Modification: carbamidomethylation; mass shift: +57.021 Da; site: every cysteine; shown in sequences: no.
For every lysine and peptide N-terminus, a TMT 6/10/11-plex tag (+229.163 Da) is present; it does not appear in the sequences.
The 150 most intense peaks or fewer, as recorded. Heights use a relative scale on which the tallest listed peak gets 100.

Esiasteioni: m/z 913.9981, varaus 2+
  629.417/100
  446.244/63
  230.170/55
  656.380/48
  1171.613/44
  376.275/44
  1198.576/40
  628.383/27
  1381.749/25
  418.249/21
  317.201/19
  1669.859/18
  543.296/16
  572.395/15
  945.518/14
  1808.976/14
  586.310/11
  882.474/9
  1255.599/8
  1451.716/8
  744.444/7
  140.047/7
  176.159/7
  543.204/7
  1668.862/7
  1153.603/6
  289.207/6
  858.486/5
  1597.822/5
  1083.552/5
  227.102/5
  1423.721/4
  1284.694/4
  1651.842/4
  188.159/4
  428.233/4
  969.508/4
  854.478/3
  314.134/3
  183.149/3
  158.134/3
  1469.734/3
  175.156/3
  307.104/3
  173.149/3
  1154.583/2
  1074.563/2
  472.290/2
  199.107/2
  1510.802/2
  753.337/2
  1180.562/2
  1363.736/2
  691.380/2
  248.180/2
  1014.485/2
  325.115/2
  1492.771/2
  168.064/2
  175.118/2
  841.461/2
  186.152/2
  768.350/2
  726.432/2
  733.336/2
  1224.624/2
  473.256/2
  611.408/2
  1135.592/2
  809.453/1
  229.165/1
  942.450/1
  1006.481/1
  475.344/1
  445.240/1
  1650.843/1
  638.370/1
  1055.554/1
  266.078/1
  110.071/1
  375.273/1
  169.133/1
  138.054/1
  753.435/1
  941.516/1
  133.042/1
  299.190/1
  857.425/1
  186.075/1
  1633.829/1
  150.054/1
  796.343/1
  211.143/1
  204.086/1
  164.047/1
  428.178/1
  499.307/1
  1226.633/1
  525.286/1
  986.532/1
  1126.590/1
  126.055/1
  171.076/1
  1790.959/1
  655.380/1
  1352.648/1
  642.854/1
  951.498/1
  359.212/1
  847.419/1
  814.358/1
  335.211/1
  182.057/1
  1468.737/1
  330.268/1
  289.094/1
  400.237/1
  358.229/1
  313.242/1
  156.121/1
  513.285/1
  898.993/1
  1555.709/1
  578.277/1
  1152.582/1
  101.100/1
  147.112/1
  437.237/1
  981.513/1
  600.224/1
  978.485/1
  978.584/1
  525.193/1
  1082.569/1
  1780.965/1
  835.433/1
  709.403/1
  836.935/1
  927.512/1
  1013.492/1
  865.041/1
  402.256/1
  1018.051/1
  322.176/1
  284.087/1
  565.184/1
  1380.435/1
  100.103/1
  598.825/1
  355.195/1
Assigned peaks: int. PL-CO at 183.149; int. EP-CO at 199.107; int. PL at 211.143; int. EP at 227.102; intact tag at 230.170; a1 at 289.207; int. PES at 314.134; b1 at 317.201; y1 at 376.275; a2 at 418.249; int. PESN at 428.178; b2-H2O at 428.233; int. EPLP at 437.237; b2 at 446.244; y2 at 475.344; b3-H2O at 525.286; int. PESND at 543.204; b3 at 543.296; y3 at 572.395; y9^2 at 586.310; int. PESNDG at 600.224; y4-H2O at 611.408; a4 at 628.383; y4 at 629.417; b4-H2O at 638.370; y10^2 at 642.854; b4 at 656.380; y11^2 at 691.380; y5-H2O at 726.432; y5 at 744.444; b5 at 753.435; y6-NH3 at 841.461; a6 at 854.478; y6 at 858.486; b6 at 882.474; y7-H2O at 927.512; a7 at 941.516; y7 at 945.518; b7-H2O at 951.498; b7 at 969.508; a8 at 1055.554; y8 at 1074.563; b8 at 1083.552; y9-H2O at 1153.603; y9-NH3 at 1154.583; y9 at 1171.613; b9-H2O at 1180.562; b9 at 1198.576; b10 at 1255.599; y10 at 1284.694; b11 at 1352.648; y11-H2O at 1363.736; y11 at 1381.749; a12 at 1423.721; b12 at 1451.716; y12-H2O at 1492.771; y12 at 1510.802
Possible peptides:
1. SEPLPESNDGPVK | 0.99
Matched intensity: 81%
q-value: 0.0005
Protein match: Protein disulfide-isomerase (NEMVEDRAFT_v1g218982, A7SXD7)
Organism: Nematostella vectensis
Neutral mass: 1825.982 Da

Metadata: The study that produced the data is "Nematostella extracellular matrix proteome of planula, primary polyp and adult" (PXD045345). Sampled organism(s): Nematostella vectensis. Conditions of this sample: material: decellularized mesoglea (extracellular matrix). The proteins were cleaved with trypsin. Measured on Q Exactive.